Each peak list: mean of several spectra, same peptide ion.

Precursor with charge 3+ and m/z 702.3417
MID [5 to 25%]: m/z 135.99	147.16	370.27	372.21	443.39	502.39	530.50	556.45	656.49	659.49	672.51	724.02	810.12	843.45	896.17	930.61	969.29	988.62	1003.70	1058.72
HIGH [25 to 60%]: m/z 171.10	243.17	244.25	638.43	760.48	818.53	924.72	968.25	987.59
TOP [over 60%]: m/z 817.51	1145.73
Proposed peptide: VASGGDATDSVSAGIGGAGEGGGKK
P(correct): 0.99
Modified residues: none; Molecular formula: C84H141N27O36; Theoretical neutral mass: 2104.0033 Da; Cleavages seen: 14 of 24
Labelled peaks: 147.16 [y1+] | 760.48 [y9+] | 817.51 [y10+] | 930.61 [y11+] | 987.59 [y12+] | 1058.72 [y13+] | 1145.73 [y14+] | 724.02 [y17++] | 810.12 [y19++] | 896.17 [y21++] | 924.72 [y22++] | 968.25 [y23++] | 1003.70 [y24++] | 171.10 [b2+] | 372.21 [b5+] | 659.49 [b8+] | 843.45 [b10-H2O+] | 818.53 [y10+ M+1] | 988.62 [y12+ M+1]

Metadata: Sample: Zea mays. Fragmentation type: HCD. The fragment scans are low resolution (about ±0.5 m/z).